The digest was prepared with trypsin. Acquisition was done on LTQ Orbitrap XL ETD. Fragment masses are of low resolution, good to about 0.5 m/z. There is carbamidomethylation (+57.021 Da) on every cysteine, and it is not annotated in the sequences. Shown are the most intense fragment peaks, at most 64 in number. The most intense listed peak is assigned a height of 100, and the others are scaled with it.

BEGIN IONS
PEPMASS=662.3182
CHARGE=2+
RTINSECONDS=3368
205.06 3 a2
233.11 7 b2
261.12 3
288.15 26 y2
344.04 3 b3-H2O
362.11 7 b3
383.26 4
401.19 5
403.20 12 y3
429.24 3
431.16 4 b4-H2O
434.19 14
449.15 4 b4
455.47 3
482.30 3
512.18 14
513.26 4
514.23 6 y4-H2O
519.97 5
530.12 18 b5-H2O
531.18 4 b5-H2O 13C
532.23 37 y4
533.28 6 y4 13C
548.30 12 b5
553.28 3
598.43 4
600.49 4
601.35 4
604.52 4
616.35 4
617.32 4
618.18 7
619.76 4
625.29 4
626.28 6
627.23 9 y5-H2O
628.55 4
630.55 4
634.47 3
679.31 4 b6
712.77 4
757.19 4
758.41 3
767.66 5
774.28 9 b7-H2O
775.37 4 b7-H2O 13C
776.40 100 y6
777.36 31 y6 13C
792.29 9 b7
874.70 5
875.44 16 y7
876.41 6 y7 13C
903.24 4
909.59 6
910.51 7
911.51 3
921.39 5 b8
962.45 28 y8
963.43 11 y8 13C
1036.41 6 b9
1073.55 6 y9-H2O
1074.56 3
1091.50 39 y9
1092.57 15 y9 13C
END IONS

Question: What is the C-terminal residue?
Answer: Residue: arginine (R).

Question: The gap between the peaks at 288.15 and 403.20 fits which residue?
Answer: Delta = 115.05; match: aspartate (D) (residue mass 115.03).

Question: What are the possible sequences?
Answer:
  TMESVMLEDLR | 0.99

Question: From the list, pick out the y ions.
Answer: y2, y3, y4, y6, y7, y8 and y9.

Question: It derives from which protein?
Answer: Present in the outer mitochondrial membrane proteome 22 (ECC02_006954, A0A7J6Y0X1), residues 554 to 564 (not unique: other genes encoding it, 3).

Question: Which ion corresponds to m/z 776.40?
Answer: The ion y6 gives the peak at m/z 776.40; it corresponds to the last 6 residues (MLEDLR), charge 1+.

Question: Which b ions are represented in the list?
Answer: b2, b3, b4, b5, b6, b7, b8 and b9.